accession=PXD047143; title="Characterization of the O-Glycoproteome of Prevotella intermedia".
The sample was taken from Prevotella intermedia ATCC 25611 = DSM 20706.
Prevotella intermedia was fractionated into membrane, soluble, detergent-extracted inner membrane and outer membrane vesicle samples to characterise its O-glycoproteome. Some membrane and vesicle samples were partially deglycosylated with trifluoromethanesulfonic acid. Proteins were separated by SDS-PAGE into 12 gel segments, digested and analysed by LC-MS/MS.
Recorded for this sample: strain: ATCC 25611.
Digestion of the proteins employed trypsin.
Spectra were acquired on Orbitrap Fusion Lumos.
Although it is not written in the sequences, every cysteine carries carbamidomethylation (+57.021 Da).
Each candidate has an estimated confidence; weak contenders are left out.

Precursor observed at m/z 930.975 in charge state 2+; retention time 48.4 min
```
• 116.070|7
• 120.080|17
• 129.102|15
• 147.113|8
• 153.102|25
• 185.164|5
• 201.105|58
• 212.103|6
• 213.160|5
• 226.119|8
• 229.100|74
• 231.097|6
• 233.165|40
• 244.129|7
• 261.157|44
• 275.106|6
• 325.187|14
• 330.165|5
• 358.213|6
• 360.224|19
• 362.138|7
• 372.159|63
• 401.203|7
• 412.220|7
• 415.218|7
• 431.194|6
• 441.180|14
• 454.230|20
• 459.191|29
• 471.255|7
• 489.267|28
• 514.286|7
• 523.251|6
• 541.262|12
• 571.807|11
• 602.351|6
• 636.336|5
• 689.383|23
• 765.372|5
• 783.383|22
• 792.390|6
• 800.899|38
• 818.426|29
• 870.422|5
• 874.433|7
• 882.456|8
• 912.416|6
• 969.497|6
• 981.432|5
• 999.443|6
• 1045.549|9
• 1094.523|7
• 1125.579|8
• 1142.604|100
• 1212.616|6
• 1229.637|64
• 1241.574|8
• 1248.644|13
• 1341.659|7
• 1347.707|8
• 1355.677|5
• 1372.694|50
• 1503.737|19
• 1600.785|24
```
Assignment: IFPME(me)SPNIESIEVNK
Confidence: 90%
Mods: methylation on E5; Chemical formula: C83H133N19O27S; Calculated monoisotopic mass: 1859.9339 Da; Backbone bonds with an ion: 13 of 15; Source protein: Large ribosomal subunit protein bL19 (rplS, A0A0S3UJ76); Species: Prevotella intermedia; Residues whose order the peaks leave open: M4-E5, N8-I9
Peak annotations:
1142.60 y(10)
229.10 int PM
1229.64 y(11)
372.16 int PME(me)
201.11 int PM-28
261.16 b(2)
233.17 a(2)
800.90 y(14)^2
459.19 int PME(me)S
818.43 y(7)
489.27 y(4)
1600.79 b(14)
689.38 y(6)
454.23 int PNIE
360.22 y(3)
1503.74 y(13)
120.08 imm F
129.10 y(1)-18
325.19 int PNI
541.26 int PNIES
571.81 y(10)^2
1045.55 y(9)
1125.58 y(10)-17
147.11 y(1)
874.43 y(15)^2
471.26 y(4)-18
244.13 y(2)-17
412.22 int SPNI
362.14 int ME(me)S
275.11 int ME(me)
212.10 int PN
231.10 int E(me)S
1212.62 y(11)-17
358.21 b(3)
602.35 y(5)
792.39 y(14)-17^2
330.17 int IES